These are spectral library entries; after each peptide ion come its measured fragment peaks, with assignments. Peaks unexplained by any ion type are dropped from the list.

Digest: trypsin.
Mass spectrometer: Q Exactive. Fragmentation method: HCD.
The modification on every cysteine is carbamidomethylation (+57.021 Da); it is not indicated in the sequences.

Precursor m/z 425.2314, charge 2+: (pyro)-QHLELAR
84.045	13	a1
86.097	100	immonium L/I
101.071	5	immonium Q
102.055	6	immonium E
110.071	13	immonium H
112.087	28	immonium R-NH3
157.108	7	y1-H2O
158.092	28	y1-NH3
175.118	57	y1
221.102	19	a2
246.154	23	y2
249.097	43	b2
359.239	6	y3
362.181	6	b3
416.223	5	parent-H2O++
416.717	96	parent-NH3++
488.282	21	y4
601.363	20	y5
675.340	19	b6
How sure: 99%

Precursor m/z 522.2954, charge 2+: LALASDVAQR
84.045	6	immonium Q-NH3
86.097	100	immonium L/I
101.071	30	immonium Q
157.133	49	a2
172.107	38	internal-AQ-CO
175.118	10	y1
185.128	65	b2
200.102	20	internal-AQ
256.164	3	internal-ALA
298.211	19	b3
373.170	6	internal-ASDV
374.212	10	y3
421.227	6	y8-H2O++
473.284	15	y4
588.306	16	y5
675.339	53	y6
746.376	58	y7
842.426	5	y8-NH3
859.458	45	y8
930.497	12	y9
How sure: 99%

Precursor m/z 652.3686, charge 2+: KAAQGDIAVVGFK
101.105	20	a1
120.078	61	immonium F
130.083	38	y1-NH3
147.110	98	y1
182.125	16	b2-H2O
183.112	54	b2-NH3
200.138	28	b2
254.146	16	b3-NH3
271.176	22	b3
294.180	42	y2
351.201	100	y3
382.205	17	b4-NH3
450.269	73	y4
549.338	30	y5
571.280	20	b6
620.381	25	y6
643.372	21	parent-H2O++
643.859	77	parent-NH3++
684.365	15	b7
733.454	35	y7
755.402	32	b8
854.469	51	b9
905.503	92	y9
953.531	32	b10
1010.556	32	b11
1016.542	20	y10-NH3
1033.568	35	y10
1104.599	91	y11
1157.637	16	b12
1175.633	77	y12
How sure: 99%

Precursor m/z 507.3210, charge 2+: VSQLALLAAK
72.081	89	immonium V
84.045	17	immonium Q-NH3
84.081	15	immonium K-NH3
86.097	100	immonium L/I
101.071	36	immonium Q
129.102	16	y1-H2O
130.086	7	y1-NH3
147.112	16	y1
159.112	16	a2
187.107	16	b2
201.122	13	y2-NH3
218.150	7	y2
289.184	9	y3
297.155	12	b3-H2O
315.166	7	b3
402.270	10	y4
515.353	10	y5
586.389	35	y6
699.474	31	y7
810.513	8	y8-NH3
827.532	11	y8
914.564	16	y9
How sure: 99%

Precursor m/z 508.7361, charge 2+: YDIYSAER
84.045	6	immonium E-H2O
86.097	100	immonium L/I
102.055	4	immonium E
136.075	83	immonium Y
175.118	28	y1
201.122	13	internal-DI-CO
229.117	9	internal-DI
251.101	24	a2
279.096	45	b2
375.196	3	y3
462.227	45	y4
625.291	76	y5
738.373	40	y6
853.401	25	y7
How sure: 99%

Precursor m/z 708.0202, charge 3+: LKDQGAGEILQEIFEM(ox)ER
175.118	9	y1
187.071	4	internal-GE
199.180	6	internal-IL-CO
227.175	4	internal-IL
240.097	3	internal-QE-H2O
242.149	14	internal-LQ
242.185	4	b2
258.107	14	internal-QE
300.153	5	internal-GEI
304.160	6	y2
364.156	10	y5++
371.191	11	internal-LQE
387.198	4	y3-CH4SO
400.199	4	b8++
420.697	4	y6++
451.195	15	y3
456.741	6	b9++
485.273	4	b4
516.239	8	y4-CH4SO
540.244	16	y8-H2O++
577.314	7	b11++
580.237	34	y4
613.330	6	b6
632.828	5	b12-H2O++
641.832	11	b12++
663.306	32	y5-CH4SO
670.348	4	b7
727.304	100	y5
776.391	18	y6-CH4SO
781.380	5	b8-H2O
782.366	6	b8-NH3
799.390	41	b8
840.387	46	y6
884.479	6	a9
894.462	6	b9-H2O
905.432	20	y7-CH4SO
912.475	55	b9
951.413	5	y7-H2O
969.429	50	y7
1007.543	4	b10-H2O
1025.558	26	b10
1033.490	13	y8-CH4SO
1080.463	11	y8-NH3
1097.488	32	y8
1153.615	6	b11
1210.568	7	y9
1282.659	13	b12
How sure: 99%